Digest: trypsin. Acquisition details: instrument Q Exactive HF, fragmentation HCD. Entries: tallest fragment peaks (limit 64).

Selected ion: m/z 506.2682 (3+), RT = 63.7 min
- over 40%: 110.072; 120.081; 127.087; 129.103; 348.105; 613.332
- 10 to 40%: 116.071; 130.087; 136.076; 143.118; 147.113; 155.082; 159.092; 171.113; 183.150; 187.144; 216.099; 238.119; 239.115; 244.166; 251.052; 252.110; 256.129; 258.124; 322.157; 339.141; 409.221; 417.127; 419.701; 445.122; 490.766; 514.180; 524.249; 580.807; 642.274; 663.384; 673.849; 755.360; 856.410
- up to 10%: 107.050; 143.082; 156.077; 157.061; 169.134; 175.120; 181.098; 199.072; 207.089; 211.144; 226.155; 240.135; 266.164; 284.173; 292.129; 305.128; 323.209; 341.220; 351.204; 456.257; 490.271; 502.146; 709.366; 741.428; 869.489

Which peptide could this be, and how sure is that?
* VAWYQQKPGQSPK: firm

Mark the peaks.
129.103 y1-H2O | 130.087 y1-NH3 | 136.076 imm Y | 143.118 a2 | 147.113 y1 | 159.092 imm W | 171.113 b2 | 226.155 y2-H2O | 244.166 y2 | 490.271 y9-H2O++ | 490.766 y9-NH3++ | 580.807 y10++ | 613.332 y6 | 673.849 y11++ | 709.366 y12++ | 741.428 y7 | 869.489 y8

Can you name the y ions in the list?
y1, y2, y6, y7, y8, y10, y11 and y12.

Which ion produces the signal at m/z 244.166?
m/z: 244.166 | Ion: y2 | Description: the last 2 residues (PK), charge 1+

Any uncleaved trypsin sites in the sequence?
Zero.

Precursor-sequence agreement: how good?
The theoretical m/z is 506.2684, which gives an error of -0.4 ppm.